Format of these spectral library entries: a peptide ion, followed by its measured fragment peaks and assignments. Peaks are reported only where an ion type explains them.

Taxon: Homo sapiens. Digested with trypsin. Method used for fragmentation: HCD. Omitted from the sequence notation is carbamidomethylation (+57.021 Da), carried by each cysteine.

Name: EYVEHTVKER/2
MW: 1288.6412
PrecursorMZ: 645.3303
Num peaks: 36
102.055 2 a1
110.072 47 imm H
136.076 16 imm Y
175.119 23 y1
201.124 3 int. TV
221.101 3 int. HT-18
229.118 4 int. VE
239.114 4 int. HT
265.118 70 a2
267.108 4 int. EH
275.104 14 b2-18
293.113 60 b2
304.161 4 y2
366.177 3 int. VEH
374.169 12 b3-18
376.216 15 y6-18^2
385.219 34 y6^2
392.179 13 b3
432.258 18 y3
440.731 10 y7-18^2
449.742 19 y7^2
490.265 9 y8-18^2
499.276 28 y8^2
531.326 29 y4
580.812 15 y9^2
630.286 4 a5
632.373 57 y5
636.323 100 precursor-18^2
658.281 3 b5
751.426 3 y6-18
752.410 3 y6-17
759.328 5 b6
769.432 71 y6
880.457 9 y7-18
898.474 60 y7
997.544 28 y8
Posterior probability: 0.99